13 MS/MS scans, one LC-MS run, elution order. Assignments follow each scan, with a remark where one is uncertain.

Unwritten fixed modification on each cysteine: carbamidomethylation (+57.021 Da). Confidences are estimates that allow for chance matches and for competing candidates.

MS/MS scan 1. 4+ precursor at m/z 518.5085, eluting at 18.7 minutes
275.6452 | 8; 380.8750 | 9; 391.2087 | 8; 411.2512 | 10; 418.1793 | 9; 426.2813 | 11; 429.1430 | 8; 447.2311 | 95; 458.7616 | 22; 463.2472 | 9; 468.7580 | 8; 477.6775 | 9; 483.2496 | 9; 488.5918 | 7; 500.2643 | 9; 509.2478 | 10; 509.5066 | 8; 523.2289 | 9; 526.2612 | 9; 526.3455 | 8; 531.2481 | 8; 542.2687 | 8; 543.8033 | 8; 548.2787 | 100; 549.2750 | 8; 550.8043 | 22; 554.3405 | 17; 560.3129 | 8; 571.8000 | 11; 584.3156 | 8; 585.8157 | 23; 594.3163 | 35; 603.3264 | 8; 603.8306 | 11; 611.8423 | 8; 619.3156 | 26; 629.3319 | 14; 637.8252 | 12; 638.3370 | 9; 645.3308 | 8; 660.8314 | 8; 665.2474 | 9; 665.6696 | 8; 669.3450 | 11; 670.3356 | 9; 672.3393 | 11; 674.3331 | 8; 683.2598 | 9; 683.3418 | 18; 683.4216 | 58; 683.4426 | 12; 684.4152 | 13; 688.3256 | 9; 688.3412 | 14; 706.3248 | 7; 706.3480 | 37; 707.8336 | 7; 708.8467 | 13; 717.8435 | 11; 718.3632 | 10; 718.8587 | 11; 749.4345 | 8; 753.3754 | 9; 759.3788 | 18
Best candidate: RVLGQLHGGP[Oxidation]SSCSATGTNR
Probability: 15%
Next best: RVLGQLH[Oxidation]GGPSSCSATGTNR (prob. 10%)
The fragments leave the site open.
Interpreted peaks for the leading candidate:
mz,ion
548.2787,y5
447.2311,y4
706.3480,y7
594.3163,b12-H2O^2
619.3156,y6
550.8043,b11-H2O^2
683.3418,b13^2
554.3405,b5
688.3412,y7-H2O
603.8306,b12^2+i
717.8435,b14-H2O^2
426.2813,b4
531.2481,y5-NH3
603.3264,b12^2
542.2687,b16^3
674.3331,b13-H2O^2
526.3455,a5

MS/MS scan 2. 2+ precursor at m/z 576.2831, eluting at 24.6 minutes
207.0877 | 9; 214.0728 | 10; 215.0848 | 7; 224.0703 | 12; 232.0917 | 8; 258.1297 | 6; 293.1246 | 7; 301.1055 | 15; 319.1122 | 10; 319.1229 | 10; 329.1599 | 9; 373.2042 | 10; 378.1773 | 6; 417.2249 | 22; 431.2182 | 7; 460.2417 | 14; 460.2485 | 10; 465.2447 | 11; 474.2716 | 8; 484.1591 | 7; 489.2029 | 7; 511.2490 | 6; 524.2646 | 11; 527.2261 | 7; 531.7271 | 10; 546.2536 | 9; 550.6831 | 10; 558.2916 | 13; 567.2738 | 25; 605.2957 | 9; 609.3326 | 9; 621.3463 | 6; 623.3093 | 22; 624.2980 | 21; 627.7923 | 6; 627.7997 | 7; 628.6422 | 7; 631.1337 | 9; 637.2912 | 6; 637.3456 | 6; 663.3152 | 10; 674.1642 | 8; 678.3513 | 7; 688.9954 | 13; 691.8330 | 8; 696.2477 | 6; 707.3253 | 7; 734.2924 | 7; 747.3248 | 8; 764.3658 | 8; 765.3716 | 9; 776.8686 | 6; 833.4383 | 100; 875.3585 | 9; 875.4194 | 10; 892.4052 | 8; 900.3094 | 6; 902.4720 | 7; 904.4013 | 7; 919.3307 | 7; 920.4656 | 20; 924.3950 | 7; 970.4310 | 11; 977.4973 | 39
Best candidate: not identified

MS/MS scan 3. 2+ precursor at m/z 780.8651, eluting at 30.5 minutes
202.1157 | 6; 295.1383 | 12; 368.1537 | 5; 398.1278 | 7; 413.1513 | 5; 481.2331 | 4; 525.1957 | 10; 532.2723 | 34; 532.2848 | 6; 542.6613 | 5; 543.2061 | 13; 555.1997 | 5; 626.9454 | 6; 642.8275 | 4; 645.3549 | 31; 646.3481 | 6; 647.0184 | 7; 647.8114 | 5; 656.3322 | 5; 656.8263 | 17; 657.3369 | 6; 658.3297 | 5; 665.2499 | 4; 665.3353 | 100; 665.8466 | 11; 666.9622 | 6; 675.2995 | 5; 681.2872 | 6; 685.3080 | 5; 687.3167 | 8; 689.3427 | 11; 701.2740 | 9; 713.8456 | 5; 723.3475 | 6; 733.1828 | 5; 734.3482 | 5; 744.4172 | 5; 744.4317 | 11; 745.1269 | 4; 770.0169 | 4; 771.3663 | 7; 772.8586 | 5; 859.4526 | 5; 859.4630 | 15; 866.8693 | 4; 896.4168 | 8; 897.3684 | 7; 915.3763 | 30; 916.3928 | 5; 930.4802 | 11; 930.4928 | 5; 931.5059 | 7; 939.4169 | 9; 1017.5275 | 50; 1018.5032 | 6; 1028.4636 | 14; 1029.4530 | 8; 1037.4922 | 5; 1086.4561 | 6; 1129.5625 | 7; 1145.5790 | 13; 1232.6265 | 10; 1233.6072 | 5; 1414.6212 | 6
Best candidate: DDPSQSAN[Deamidated]VLGEAQK with an M+1 precursor
Probability: 90%
Next best: none
Modified residues: deamidation on N8
Interpreted peaks:
mz,ion
665.3353,y13^2
1017.5275,y10
532.2723,y5
645.3549,y6
915.3763,b9
656.8263,y13-NH3^2
1028.4636,b10
1145.5790,y11
543.2061,b5
744.4317,y7
1232.6265,y12
525.1957,b5-H2O
701.2740,b7
771.3663,parent-H2O^2
897.3684,b9-H2O
930.4928,y9
656.3322,y13-H2O^2
859.4526,y8
713.8456,y14-H2O^2

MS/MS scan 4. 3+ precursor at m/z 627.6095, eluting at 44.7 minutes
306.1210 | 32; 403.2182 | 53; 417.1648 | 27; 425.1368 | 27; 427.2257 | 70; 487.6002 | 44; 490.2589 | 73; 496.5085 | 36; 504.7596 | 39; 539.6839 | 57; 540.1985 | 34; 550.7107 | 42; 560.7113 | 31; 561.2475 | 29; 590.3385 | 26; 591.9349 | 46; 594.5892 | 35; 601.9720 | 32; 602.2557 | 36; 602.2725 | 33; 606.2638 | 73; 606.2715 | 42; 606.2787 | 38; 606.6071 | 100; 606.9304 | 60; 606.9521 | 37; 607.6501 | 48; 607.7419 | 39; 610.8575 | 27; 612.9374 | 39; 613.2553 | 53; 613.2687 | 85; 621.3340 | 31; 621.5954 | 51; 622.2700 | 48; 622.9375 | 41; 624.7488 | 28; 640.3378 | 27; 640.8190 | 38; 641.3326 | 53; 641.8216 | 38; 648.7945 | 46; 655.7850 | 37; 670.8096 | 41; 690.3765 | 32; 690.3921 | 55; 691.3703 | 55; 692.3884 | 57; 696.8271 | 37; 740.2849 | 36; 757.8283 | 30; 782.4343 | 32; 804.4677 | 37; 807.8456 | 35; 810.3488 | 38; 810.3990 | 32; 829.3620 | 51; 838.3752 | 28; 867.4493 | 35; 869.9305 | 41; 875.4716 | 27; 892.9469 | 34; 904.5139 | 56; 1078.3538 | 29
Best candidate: VYMM[Oxidation]PDGETITVSVER with a calcium ion in place of two protons (+37.947 Da); the site is not settled
Probability: 25%
Next best: VYM[Oxidation]MPDGETITVSVER + a calcium ion in place of two protons (+37.947 Da) (site open) (prob. 15%)
The fragments leave the site open.
Interpreted peaks for the leading candidate:
mz,ion
613.2687,y11-H2O^2
490.2589,y4
904.5139,y8
621.5954,parent-H2O^3
622.2700,y11^2
606.2715,parent-CH4SO^3
670.8096,y12^2
690.3765,y6
1078.3538,b9

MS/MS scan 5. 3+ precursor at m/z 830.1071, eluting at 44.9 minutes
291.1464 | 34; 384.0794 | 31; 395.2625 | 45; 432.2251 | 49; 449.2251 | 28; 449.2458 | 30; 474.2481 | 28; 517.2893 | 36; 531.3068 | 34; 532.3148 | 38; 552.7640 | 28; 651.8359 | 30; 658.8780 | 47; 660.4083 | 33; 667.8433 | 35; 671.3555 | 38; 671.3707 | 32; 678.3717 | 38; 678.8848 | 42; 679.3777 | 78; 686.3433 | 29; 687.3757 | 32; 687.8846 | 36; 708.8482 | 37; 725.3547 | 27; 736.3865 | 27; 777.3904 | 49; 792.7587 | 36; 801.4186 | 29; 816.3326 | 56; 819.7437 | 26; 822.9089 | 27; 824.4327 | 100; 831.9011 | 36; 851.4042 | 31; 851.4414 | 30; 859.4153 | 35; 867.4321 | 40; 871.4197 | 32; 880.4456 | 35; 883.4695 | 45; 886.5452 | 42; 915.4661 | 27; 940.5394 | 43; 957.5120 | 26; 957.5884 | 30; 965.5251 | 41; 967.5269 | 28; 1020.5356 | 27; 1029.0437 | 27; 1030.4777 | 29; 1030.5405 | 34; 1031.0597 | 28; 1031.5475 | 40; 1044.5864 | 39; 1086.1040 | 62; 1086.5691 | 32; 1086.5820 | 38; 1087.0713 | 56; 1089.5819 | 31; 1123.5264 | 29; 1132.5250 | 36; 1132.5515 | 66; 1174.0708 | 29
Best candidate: NGFIQSLK[Methyl]DDPSQSANLLAEAKK
Probability: 20%
Next best: NGFIQSLKD[Methyl]DPSQSANLLAEAKK (prob. 15%)
The fragments leave the site open.
Interpreted peaks for the leading candidate:
mz,ion
824.4327,parent-NH3^3
1132.5515,b10
432.2251,b4
940.5394,y9-NH3
886.5452,y8
678.8848,y13^2
1044.5864,y10
291.1464,a3
957.5884,y9
736.3865,y14^2
915.4661,b17^2
1029.0437,y19^2
1020.5356,y19-NH3^2

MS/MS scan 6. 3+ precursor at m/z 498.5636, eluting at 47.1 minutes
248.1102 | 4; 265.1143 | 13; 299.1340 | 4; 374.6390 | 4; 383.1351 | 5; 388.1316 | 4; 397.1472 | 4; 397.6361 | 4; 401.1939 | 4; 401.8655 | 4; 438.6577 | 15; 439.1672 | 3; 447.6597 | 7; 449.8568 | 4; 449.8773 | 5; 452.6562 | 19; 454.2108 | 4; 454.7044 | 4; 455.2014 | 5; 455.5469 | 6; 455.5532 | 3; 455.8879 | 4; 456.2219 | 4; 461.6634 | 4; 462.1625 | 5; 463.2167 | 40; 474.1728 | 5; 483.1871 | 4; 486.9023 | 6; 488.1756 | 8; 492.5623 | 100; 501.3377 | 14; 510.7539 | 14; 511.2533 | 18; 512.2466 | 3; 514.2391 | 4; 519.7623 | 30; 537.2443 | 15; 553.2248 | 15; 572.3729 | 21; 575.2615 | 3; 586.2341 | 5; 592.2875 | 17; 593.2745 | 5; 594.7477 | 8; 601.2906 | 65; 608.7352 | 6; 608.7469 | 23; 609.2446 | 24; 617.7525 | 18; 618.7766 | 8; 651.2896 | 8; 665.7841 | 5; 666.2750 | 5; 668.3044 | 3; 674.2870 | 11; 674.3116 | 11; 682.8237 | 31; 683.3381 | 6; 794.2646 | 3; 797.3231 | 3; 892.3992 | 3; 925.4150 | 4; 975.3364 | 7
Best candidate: EYYIGEEALQLK plus a calcium ion in place of two protons (+37.947 Da), site not determined
Probability: 90%
Next best: none
Interpreted peaks:
mz,ion
492.5623,parent-H2O^3
601.2906,y10^2
463.2167,y8^2
682.8237,y11^2
519.7623,y9^2
572.3729,y5
511.2533,y9-NH3^2
592.2875,y10-H2O^2
510.7539,y9-H2O^2
501.3377,y4
265.1143,a2
674.3116,y11-NH3^2
975.3364,b8-H2O
456.2219,y11^3+2i
454.7044,y8-NH3^2
925.4150,y8
401.1939,y10^3
455.8879,y11^3+i
454.2108,y8-H2O^2
455.5532,y11^3

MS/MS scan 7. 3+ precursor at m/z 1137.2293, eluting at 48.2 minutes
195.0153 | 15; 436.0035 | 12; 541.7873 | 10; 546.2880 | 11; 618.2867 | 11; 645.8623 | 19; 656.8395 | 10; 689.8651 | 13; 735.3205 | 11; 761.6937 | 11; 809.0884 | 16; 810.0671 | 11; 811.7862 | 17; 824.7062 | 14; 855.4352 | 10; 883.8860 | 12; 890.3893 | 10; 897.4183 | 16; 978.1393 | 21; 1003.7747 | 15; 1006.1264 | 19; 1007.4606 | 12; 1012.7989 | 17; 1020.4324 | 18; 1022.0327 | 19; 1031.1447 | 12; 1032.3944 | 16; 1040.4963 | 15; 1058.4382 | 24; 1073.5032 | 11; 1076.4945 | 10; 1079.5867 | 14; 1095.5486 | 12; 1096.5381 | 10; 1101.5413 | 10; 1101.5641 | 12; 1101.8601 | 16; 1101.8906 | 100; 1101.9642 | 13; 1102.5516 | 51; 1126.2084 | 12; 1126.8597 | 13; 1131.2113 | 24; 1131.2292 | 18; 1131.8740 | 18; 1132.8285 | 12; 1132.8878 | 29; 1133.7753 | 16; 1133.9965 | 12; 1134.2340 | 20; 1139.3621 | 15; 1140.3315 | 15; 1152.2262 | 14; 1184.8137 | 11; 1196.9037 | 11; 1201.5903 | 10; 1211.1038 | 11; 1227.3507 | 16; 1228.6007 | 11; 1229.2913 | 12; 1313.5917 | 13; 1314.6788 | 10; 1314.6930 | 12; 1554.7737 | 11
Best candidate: QSSGLYSLSSVVSVTSSSQPVTCNVAHP[Oxidation]ATNTK
Probability: 15%
Next best: QSSGLYSLSSVVSVTSSSQPVTCNVAH[Oxidation]PATNTK (prob. 10%)
The fragments leave the site open.
Interpreted peaks for the leading candidate:
mz,ion
1131.2113,parent-H2O^3
618.2867,b6-H2O
1101.5413,y21^2
855.4352,y8

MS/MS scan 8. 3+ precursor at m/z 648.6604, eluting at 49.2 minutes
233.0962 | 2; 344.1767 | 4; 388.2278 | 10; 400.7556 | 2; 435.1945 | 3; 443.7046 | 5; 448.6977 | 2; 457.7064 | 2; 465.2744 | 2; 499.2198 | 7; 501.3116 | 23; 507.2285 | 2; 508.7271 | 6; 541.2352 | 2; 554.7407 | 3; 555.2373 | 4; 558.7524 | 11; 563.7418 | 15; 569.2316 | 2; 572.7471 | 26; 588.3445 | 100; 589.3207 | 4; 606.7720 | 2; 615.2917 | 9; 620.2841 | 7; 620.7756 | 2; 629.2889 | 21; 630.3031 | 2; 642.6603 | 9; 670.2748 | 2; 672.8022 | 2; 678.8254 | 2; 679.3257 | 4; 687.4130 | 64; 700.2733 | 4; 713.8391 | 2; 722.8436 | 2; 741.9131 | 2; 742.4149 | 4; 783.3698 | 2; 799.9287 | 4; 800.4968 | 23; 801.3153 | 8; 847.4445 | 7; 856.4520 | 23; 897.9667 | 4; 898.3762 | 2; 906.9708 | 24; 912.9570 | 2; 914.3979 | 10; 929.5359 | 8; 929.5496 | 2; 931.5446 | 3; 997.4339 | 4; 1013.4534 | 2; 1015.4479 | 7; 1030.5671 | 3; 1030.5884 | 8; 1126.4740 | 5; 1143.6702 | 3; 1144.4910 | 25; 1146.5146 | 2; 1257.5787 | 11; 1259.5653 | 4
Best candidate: none found

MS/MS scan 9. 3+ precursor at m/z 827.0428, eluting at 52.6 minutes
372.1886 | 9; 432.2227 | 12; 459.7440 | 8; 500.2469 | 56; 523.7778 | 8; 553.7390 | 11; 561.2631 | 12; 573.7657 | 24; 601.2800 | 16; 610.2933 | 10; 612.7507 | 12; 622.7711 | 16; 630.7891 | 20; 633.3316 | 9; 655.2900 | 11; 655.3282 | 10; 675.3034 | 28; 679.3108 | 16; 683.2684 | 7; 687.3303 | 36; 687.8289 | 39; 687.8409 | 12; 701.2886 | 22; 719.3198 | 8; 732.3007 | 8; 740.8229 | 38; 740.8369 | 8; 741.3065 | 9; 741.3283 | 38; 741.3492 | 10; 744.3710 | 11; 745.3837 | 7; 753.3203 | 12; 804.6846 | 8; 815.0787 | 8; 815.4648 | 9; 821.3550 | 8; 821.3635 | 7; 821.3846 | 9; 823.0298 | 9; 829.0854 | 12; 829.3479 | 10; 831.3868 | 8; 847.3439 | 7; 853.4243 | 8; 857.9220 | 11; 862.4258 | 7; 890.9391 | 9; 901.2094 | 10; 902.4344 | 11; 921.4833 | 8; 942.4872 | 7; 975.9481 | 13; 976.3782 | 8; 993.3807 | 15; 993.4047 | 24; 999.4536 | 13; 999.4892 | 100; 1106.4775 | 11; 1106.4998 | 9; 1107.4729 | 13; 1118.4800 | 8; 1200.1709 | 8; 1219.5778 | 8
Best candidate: EQQN[Ammonia-loss]AFYEILNM[Oxidation]PNLNEEQR
Probability: 35%
Next best: EQ[Ammonia-loss]QNAFYEILNM[Oxidation]PNLNEEQR (prob. 20%); EQQ[Ammonia-loss]NAFYEILNM[Oxidation]PNLNEEQR (prob. 20%)
The fragments leave the site open.
Interpreted peaks for the leading candidate:
mz,ion
999.4892,y8
500.2469,y8^2
687.8289,y11^2+i
687.3303,y11^2
675.3034,y5
993.4047,b8
573.7657,y9^2
701.2886,b6
630.7891,y10^2
1107.4729,b9+i
561.2631,y4
432.2227,y3
902.4344,y7
1106.4775,b9
655.3282,y11-CH4SO^2
741.3492,y18^3
976.3782,b8-NH3
1219.5778,b10
683.2684,b6-H2O
821.3635,parent-NH3^3

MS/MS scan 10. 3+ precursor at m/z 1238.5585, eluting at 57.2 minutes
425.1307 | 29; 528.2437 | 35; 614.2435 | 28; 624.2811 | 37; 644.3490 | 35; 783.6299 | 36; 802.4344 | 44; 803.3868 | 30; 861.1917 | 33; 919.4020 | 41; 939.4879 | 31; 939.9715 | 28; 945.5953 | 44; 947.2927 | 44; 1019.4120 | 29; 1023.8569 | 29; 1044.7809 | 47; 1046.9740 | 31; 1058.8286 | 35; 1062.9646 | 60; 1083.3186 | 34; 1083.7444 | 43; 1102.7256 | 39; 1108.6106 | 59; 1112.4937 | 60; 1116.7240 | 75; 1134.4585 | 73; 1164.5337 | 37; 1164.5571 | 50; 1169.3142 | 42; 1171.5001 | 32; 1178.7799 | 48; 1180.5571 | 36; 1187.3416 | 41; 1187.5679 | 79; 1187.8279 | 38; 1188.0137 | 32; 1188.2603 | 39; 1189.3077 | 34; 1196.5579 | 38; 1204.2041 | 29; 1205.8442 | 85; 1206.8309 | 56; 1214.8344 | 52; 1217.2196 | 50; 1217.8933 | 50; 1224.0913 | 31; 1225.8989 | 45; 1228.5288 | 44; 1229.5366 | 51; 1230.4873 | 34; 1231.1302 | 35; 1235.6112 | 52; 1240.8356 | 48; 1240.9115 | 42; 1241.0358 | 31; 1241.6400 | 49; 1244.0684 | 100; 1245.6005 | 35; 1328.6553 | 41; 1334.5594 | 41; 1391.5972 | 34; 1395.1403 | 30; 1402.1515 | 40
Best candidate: MYFLTAHHCGM[Oxidation]GTASTAASIVVYWNYQNSTCR
Probability: 20%
Next best: M[Oxidation]YFLTAHHCGMGTASTAASIVVYWNYQNSTCR (prob. 15%)
The fragments leave the site open.
Interpreted peaks for the leading candidate:
mz,ion
1112.4937,b21^2
1062.9646,b20^2
1229.5366,y9+i
1217.2196,parent-CH4SO^3
1228.5288,y9
1391.5972,y10

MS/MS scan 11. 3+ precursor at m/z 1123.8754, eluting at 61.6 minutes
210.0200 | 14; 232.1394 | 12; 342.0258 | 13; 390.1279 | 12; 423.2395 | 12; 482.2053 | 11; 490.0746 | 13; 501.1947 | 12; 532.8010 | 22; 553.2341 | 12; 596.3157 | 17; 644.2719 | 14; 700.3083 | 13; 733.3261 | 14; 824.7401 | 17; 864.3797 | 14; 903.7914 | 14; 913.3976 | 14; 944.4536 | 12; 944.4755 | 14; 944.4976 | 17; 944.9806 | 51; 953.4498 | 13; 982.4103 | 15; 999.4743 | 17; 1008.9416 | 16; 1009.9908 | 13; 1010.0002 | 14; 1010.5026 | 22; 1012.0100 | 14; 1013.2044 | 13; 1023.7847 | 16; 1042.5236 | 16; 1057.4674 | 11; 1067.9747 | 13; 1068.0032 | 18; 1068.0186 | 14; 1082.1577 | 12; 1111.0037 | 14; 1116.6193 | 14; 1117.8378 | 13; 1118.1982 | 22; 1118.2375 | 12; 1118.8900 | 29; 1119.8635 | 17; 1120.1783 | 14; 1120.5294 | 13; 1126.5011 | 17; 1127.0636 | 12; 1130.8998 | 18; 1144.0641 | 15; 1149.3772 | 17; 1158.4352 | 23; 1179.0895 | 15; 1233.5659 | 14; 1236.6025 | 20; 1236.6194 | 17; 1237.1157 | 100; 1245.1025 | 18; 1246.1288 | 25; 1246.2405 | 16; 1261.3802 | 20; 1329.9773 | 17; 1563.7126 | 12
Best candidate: unidentified

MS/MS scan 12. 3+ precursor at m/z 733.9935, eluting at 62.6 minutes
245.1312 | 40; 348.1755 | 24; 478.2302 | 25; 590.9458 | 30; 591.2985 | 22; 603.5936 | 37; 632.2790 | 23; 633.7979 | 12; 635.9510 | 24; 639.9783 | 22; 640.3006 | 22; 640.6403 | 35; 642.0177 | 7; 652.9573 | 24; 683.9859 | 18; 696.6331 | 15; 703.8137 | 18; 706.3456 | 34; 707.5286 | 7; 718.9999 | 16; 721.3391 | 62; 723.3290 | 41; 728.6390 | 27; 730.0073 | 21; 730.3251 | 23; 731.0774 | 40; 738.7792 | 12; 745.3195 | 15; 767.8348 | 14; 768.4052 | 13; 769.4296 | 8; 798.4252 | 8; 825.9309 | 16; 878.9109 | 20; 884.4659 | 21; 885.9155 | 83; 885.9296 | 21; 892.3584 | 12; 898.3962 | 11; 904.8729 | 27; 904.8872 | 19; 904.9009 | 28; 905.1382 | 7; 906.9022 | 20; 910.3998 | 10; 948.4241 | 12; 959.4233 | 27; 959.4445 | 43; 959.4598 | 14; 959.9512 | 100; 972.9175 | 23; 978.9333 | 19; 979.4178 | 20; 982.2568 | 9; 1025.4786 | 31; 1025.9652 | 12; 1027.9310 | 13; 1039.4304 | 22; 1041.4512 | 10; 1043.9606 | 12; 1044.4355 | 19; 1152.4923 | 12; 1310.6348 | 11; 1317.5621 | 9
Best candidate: LMFPVEHGVIEDWMAMEK and a calcium ion in place of two protons (+37.947 Da), position not fixed by the fragments
Probability: 40%
Next best: none
Interpreted peaks:
mz,ion
723.3290,y12^2
245.1312,b2
603.5936,y15^3
478.2302,y4
1039.4304,y8
904.8872,y15^2
1152.4923,y9
892.3584,b7
1043.9606,y17^2

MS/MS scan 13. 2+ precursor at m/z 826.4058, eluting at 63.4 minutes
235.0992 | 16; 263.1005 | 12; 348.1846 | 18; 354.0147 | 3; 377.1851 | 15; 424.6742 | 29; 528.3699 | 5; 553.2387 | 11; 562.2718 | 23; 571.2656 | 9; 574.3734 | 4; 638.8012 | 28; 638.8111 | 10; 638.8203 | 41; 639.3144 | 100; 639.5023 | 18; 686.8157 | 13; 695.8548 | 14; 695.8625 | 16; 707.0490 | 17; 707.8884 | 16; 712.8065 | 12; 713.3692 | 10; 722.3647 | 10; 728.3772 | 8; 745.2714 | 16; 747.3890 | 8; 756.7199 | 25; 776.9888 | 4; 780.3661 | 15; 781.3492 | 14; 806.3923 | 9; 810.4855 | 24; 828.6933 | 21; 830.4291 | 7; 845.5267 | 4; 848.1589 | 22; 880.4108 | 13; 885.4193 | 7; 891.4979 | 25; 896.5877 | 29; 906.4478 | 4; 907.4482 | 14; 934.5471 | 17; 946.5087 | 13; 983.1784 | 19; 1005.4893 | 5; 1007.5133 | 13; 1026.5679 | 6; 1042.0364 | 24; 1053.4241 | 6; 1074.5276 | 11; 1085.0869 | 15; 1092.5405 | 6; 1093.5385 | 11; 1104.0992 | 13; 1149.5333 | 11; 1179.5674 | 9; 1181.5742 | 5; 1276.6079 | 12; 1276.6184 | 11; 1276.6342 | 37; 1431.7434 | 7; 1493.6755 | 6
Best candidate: DFLPSSVTFSW[Trp->Kynurenin]SFK
Probability: 35%
Next best: none
Interpreted peaks:
mz,ion
263.1005,b2
1074.5276,y9-H2O
1276.6184,y11
638.8111,y11^2
1179.5674,y10
1092.5405,y9
1005.4893,y8
906.4478,y7

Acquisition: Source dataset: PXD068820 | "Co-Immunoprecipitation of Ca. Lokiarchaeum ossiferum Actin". The sample derives from Candidatus Lokiarchaeum ossiferum. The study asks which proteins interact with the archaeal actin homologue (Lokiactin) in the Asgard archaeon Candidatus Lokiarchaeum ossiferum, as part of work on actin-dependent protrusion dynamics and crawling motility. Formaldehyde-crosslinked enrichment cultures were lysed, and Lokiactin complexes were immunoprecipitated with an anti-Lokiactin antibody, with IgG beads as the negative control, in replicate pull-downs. The sample: material: formaldehyde-crosslinked cell lysate; treatment: anti-Lokiactin antibody pull-down; extract: immunoprecipitation, on-bead digest. Proteins were digested with trypsin. Acquisition instrument: timsTOF HT.